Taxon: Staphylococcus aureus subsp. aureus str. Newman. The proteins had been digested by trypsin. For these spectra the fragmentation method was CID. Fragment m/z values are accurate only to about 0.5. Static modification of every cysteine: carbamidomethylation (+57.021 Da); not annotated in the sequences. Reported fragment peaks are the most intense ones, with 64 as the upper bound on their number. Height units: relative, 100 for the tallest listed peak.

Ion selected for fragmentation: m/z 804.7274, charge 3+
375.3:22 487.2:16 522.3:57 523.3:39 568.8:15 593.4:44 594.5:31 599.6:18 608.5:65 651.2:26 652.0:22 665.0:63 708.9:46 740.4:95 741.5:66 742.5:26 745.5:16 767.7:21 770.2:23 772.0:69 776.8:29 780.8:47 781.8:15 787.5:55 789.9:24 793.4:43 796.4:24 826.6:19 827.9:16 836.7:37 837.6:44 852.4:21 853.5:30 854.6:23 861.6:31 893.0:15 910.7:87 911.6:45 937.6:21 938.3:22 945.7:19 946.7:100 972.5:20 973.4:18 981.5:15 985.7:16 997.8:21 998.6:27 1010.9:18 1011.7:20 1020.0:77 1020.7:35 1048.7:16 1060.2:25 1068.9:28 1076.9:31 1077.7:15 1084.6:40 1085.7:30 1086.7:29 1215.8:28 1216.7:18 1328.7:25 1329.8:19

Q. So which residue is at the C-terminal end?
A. Lysine [K].

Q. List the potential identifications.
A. DATQAEKDINEISSGIFAFNNK
Reliability: firm, 99%

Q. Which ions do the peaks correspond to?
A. [(375.3, "y3"), (487.2, "b5"), (522.3, "y4"), (593.4, "y5"), (599.6, "y11(2+) or b11-H2O(2+)"), (608.5, "b11(2+)"), (665.0, "b12(2+)"), (740.4, "y6"), (780.8, "b15(2+)"), (853.5, "y7"), (910.7, "b17(2+)"), (972.5, "b9"), (1020.0, "b19(2+)"), (1076.9, "b20(2+)"), (1084.6, "y10"), (1085.7, "y10+i"), (1328.7, "b12"), (1329.8, "b12+i")]

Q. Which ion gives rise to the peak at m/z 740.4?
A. m/z 740.4 is labelled y6, which refers to the last 6 residues (FAFNNK), charge 1+.